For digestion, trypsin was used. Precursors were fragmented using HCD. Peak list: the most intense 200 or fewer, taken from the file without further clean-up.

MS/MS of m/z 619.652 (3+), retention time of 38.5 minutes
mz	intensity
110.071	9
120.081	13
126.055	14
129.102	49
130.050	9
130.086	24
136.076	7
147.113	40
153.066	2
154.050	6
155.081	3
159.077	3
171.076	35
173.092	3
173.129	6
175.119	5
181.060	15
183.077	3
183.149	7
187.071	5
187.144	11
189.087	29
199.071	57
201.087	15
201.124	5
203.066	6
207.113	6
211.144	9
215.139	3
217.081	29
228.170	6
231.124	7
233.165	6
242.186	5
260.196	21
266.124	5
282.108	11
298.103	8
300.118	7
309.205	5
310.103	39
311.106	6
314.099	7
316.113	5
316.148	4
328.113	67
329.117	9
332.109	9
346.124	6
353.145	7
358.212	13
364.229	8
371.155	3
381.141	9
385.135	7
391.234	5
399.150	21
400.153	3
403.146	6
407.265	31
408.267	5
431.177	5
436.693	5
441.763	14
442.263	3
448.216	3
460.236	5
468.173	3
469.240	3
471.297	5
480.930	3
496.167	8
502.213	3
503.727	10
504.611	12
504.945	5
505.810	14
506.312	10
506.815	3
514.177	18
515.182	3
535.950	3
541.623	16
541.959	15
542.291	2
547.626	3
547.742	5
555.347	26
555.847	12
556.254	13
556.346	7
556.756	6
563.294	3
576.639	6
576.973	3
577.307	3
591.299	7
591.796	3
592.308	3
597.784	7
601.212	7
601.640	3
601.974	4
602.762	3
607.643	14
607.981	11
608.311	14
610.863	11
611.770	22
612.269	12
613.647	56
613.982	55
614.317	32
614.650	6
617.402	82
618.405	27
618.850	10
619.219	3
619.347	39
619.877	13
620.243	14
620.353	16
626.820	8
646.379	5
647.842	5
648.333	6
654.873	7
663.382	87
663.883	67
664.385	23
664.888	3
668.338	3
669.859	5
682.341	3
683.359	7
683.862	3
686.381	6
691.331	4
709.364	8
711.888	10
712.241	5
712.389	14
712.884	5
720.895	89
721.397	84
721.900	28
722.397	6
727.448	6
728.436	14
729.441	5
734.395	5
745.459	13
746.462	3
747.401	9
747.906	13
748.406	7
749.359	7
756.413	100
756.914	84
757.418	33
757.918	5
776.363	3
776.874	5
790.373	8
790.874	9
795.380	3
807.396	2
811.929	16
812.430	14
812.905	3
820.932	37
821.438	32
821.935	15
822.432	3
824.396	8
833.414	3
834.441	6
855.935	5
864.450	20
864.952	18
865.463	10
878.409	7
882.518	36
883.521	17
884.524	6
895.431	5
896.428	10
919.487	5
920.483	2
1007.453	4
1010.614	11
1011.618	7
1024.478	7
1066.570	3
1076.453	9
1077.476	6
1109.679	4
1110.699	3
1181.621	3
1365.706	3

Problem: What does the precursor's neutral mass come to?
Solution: The value is 1855.934 Da, the product of (m/z − 1.00728) and 3.

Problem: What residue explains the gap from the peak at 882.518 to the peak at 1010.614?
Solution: The peaks are 128.096 apart, matching lysine (K) with residue mass 128.095.

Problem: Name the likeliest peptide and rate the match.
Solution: ESEADSEVKHQPIFIK
Reliability: 0.99

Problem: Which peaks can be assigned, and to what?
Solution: imm H at 110.07, imm F at 120.08, y1-H2O at 129.10, y1-NH3 at 130.09, y1 at 147.11, int AD-CO at 159.08, int EA-CO at 173.09, int EA-H2O at 183.08, int PI-CO at 183.15, int AD at 187.07, a2 at 189.09, b2-H2O at 199.07, int EA at 201.09, int DS at 203.07, int PI at 211.14, b2 at 217.08, int VK at 228.17, y2-H2O at 242.19, y2 at 260.20, int HQ at 266.12, int EAD-H2O at 298.10, y5 2+ at 309.21, int DSE-H2O at 314.10, int EAD at 316.11, int SEV at 316.15, b3-H2O at 328.11, b3-H2O isotope at 329.12, int DSE at 332.11, b3 at 346.12, int PIF at 358.21, b4-H2O at 399.15, b4-H2O isotope at 400.15, int SEAD at 403.15, y3 at 407.27, y3 isotope at 408.27, int DSEV at 431.18, y7 2+ at 441.76, y7 2+ isotope at 442.26, int PIFI at 471.30, y13 3+ at 504.61, y13 3+ isotope at 504.95, y8 2+ at 505.81, y8 2+ isotope at 506.31, y8 2+ 2nd isotope at 506.82, b5-H2O at 514.18, b5-H2O isotope at 515.18, y14 3+ at 547.63, b10-H2O 2+ at 547.74, y9 2+ at 555.35, y9 2+ isotope at 555.85, y9 2+ 2nd isotope at 556.35, y15 3+ at 576.64, y15 3+ isotope at 576.97, y15 3+ 2nd isotope at 577.31, b6-H2O at 601.21, y10-H2O 2+ at 610.86, b11-H2O 2+ at 611.77, b11-H2O 2+ isotope at 612.27, precursor-H2O 3+ at 613.65, precursor-H2O 3+ isotope at 613.98, precursor-H2O 3+ 2nd isotope at 614.32, precursor-H2O 3+ 3rd isotope at 614.65, y5 at 617.40, y5 isotope at 618.41, y11-NH3 2+ at 654.87, y11 2+ at 663.38, y11 2+ isotope at 663.88, y11 2+ 2nd isotope at 664.39, y11 2+ 3rd isotope at 664.89, y12-H2O 2+ at 711.89, y12-NH3 2+ at 712.39, y12-NH3 2+ isotope at 712.88, y12 2+ at 720.90, y12 2+ isotope at 721.40, y12 2+ 2nd isotope at 721.90, y12 2+ 3rd isotope at 722.40, y6-NH3 at 728.44, y6-NH3 isotope at 729.44, y6 at 745.46, y6 isotope at 746.46, y13-H2O 2+ at 747.40, y13-NH3 2+ at 747.91, y13-NH3 2+ isotope at 748.41, y13 2+ at 756.41, y13 2+ isotope at 756.91, y13 2+ 2nd isotope at 757.42, y13 2+ 3rd isotope at 757.92, b14-H2O 2+ at 790.37, b14-H2O 2+ isotope at 790.87, y14-H2O 2+ at 811.93, y14-H2O 2+ isotope at 812.43, y14 2+ at 820.93, y14 2+ isotope at 821.44, y14 2+ 2nd isotope at 821.94, y14 2+ 3rd isotope at 822.43, y15 2+ at 864.45, y15 2+ isotope at 864.95, y7 at 882.52, y7 isotope at 883.52, y7 2nd isotope at 884.52, y8 at 1010.61, y8 isotope at 1011.62, y9 at 1109.68